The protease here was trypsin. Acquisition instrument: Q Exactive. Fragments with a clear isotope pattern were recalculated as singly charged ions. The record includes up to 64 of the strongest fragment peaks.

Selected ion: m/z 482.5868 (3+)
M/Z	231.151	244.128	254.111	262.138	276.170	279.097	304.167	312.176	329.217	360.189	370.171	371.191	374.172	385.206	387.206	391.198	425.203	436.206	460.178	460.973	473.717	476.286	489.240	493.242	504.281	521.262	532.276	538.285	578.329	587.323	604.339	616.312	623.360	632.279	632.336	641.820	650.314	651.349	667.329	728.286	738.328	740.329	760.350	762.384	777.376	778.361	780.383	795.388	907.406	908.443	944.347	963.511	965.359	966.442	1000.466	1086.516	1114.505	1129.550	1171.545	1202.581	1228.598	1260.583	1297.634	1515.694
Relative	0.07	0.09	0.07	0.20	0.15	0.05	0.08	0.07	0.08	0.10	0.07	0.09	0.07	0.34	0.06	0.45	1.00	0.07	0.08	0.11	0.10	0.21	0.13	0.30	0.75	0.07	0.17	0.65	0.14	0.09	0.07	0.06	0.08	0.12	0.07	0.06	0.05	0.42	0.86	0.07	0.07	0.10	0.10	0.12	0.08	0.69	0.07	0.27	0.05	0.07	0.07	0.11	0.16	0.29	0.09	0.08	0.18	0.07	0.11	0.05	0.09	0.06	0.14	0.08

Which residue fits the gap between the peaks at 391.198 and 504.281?
A gap of 113.083 fits leucine or isoleucine (L/I), residue mass 113.084.

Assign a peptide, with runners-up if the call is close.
{"FKDIFQEIYDK": 0.99}

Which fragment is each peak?
244.128 y2-H2O, 262.138 y2, 276.170 b2, 279.097 int(YD), 371.191 int(QEI), 374.172 b3-NH3, 391.198 b3, 425.203 y3, 476.286 a4, 504.281 b4, 521.262 y4-NH3, 538.285 y4, 650.314 b10++, 651.349 b5, 667.329 y5, 762.384 b6-NH3, 777.376 y6-H2O, 778.361 y6-NH3, 795.388 y6, 908.443 b7

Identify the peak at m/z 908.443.
That peak, m/z 908.443, is b7: the first 7 residues (FKDIFQE), charge 1+.